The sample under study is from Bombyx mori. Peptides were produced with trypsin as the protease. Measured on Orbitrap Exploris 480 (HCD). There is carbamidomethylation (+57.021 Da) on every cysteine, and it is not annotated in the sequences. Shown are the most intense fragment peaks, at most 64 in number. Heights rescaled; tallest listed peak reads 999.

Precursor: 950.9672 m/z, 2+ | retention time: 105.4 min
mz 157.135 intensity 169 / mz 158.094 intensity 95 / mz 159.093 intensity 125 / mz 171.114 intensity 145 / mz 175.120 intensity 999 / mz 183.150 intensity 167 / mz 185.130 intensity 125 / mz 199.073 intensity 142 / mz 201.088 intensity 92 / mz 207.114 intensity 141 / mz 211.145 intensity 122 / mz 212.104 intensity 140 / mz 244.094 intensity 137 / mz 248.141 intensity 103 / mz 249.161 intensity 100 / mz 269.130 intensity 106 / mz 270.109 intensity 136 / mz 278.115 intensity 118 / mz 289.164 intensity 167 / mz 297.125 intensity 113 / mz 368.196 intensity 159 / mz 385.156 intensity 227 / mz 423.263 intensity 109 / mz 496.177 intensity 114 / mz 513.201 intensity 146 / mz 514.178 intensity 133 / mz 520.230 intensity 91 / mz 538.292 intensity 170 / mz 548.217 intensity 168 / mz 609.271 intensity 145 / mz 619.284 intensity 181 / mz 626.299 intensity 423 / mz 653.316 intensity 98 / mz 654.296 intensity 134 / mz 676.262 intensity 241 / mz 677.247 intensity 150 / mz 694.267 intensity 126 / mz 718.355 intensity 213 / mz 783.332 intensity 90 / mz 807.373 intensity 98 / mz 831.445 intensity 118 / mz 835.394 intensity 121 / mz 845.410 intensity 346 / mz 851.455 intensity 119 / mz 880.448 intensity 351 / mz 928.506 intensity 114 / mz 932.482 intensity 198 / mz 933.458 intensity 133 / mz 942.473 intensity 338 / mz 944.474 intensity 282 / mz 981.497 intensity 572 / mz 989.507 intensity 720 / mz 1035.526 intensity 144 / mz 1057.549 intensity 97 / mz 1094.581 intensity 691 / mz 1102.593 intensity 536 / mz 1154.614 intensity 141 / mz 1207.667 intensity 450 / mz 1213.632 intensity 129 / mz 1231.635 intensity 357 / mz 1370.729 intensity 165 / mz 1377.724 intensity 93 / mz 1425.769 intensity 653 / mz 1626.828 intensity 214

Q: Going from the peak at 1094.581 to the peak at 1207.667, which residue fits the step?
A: Measured gap 113.086 versus residue mass 113.084: a match to leucine or isoleucine (L/I).

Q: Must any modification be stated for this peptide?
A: Nope.

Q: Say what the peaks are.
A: 423.26 [y(3) +YIK], 538.29 [y(4) +D], 653.32 [y(5) +D], 880.45 [y(8) +GGL], 981.50 [y(9) +T], 1094.58 [y(10) +I], 1207.67 [y(11) +I], 1370.73 [y(12) +Y], 694.27 [b(6)], 199.07 [b(2)-H2O], 270.11 [b(3)-H2O], 513.20 [b(5)-H2O], 514.18 [b(5)-NH3], 676.26 [b(6)-H2O], 677.25 [b(6)-NH3]

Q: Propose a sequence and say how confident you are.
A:
#1 ESAENYIITGGLDDYIK | 99%

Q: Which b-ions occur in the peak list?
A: b6.

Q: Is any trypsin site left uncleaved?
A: Count: 0.

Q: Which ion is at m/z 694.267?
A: Identity of m/z 694.267: b(6) - the first 6 residues (ESAENY), charge 1+.

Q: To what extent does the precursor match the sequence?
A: +5.1 ppm, based on a calculated m/z of 950.9624.